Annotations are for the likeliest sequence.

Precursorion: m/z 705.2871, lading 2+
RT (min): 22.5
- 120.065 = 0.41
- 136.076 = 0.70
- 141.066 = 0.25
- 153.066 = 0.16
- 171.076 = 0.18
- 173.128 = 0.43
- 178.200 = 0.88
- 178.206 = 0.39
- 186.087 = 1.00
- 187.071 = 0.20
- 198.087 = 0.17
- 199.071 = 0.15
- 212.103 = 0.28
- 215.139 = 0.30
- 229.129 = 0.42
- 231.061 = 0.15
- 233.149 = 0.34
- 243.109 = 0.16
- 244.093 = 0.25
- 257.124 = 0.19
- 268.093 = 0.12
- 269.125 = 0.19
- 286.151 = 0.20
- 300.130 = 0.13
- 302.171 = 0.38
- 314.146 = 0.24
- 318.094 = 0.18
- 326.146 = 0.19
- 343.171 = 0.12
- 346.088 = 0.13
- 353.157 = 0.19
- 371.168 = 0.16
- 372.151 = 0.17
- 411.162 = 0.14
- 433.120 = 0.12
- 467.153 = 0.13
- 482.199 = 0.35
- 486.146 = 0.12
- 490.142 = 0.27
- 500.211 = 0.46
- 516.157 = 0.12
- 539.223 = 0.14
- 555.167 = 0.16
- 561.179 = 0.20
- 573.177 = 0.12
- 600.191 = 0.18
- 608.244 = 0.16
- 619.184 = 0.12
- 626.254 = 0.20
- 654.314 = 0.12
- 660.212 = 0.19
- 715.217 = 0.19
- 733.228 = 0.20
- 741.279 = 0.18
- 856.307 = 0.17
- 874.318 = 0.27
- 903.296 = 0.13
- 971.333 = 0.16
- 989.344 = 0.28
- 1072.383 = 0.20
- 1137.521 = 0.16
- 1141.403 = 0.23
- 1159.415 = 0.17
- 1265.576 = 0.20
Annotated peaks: 120.065 (y1), 186.087 (b3), 215.139 (y2-H2O), 229.129 (a4), 233.149 (y2), 243.109 (int(GGAG)), 244.093 (int(GGE)), 257.124 (b4), 286.151 (a5), 302.171 (y3-H2O), 314.146 (b5), 318.094 (int(SDD)), 343.171 (a6), 346.088 (int(DDD)), 353.157 (b6-H2O), 371.168 (b6), 433.120 (int(SDDD)), 482.199 (b7-H2O), 500.211 (b7), 539.223 (b8-H2O), 626.254 (b9-H2O), 741.279 (b10-H2O), 856.307 (b11-H2O), 874.318 (b11), 971.333 (b12-H2O), 989.344 (b12), 1072.383 (b13-H2O), 1159.415 (b14-H2O)
Sequences that fit:
* AGGAGGEGSDDDTSLT [0.99]
Modifications: none
Explained intensity: 48%
Backbone bonds with an ion: 9 of 15
Protein's organism: Mus musculus
Neutral mass: 1408.560 Da
Order taken from the database: A1-G3, G8-D11, T13-S14

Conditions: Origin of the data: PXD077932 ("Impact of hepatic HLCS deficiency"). Species: Mus musculus. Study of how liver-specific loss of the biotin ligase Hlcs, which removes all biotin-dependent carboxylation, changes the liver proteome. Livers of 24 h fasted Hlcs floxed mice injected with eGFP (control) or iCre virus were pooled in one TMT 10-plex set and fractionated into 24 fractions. Cleaved with trypsin. Spectra were recorded on Orbitrap Fusion Lumos using HCD fragmentation.